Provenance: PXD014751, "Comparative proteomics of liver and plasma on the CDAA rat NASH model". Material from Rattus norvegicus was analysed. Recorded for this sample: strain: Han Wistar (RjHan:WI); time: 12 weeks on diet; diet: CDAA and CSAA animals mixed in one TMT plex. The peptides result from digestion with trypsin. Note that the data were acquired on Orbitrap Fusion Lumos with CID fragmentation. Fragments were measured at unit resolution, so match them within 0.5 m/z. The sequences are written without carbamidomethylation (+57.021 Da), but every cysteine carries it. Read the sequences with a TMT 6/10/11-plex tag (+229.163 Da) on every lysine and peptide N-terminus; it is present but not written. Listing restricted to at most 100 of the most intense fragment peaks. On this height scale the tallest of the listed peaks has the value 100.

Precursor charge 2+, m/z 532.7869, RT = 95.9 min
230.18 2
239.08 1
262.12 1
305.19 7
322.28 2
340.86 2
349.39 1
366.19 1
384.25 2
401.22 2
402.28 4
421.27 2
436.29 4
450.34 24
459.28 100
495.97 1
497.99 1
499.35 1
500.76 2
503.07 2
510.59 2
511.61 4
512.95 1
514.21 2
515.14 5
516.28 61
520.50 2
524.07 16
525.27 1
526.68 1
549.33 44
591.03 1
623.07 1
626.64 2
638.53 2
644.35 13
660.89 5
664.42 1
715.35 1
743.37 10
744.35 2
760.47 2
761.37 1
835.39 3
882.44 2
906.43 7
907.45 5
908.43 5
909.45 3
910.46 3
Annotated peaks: 305.19: y2-NH3, 384.25: b2-NH3, 450.34: b6++, 516.28: b3, 524.07: parent-H2O++, 549.33: y4, 644.35: b4, 743.37: b5, 744.35: b5 isotope, 882.44: b6-NH3
Interpretation: GNDQVRF 99%
Mods: only the fixed ones | Elemental formula: C43[13C]4H74N13[15N]O14 | Calculated mass: 1063.5613 Da | Explained intensity: 49% | Cleavages seen: 4 of 6 | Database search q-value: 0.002 | Organism: Rattus norvegicus | Order not shown by the fragments: G1-D3